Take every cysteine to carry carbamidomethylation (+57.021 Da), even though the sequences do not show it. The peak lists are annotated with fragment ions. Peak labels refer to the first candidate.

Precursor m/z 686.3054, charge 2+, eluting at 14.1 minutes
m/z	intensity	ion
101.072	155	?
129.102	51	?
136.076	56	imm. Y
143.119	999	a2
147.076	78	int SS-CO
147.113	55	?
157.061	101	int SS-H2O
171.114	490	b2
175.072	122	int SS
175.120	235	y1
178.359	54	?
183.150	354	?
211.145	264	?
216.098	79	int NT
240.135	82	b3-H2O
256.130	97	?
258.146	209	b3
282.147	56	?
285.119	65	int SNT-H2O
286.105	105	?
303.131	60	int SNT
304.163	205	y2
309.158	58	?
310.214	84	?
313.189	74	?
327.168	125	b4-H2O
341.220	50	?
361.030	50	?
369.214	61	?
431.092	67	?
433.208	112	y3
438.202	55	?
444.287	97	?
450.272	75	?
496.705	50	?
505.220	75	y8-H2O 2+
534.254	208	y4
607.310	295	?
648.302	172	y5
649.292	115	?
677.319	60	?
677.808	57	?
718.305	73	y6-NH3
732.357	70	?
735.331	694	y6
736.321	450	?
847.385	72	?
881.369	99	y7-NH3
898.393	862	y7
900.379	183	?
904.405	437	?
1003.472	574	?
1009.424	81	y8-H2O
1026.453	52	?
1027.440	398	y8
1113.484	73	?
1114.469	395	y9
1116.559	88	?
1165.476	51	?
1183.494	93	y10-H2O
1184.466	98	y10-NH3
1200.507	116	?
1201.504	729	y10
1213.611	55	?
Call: GISSQ(deam)YSNTEER, 99%
Modifications: deamidation on Q5 | Elemental formula: C55H86N16O25 | Calculated mass: 1370.5950 Da | Backbone bonds with an ion: 10 of 11 | From protein: Semenogelin-1 (SEMG1, P04279) | Position in protein: 154-165 | Precursor neutral mass: 1370.596 Da

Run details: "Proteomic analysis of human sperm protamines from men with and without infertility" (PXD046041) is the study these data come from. The sample was obtained from Homo sapiens. The sample: material: sperm; extract: acid-extracted protamines, gel bands of protamine 1 and 2. Enzyme: trypsin. The data come from Orbitrap Fusion Lumos.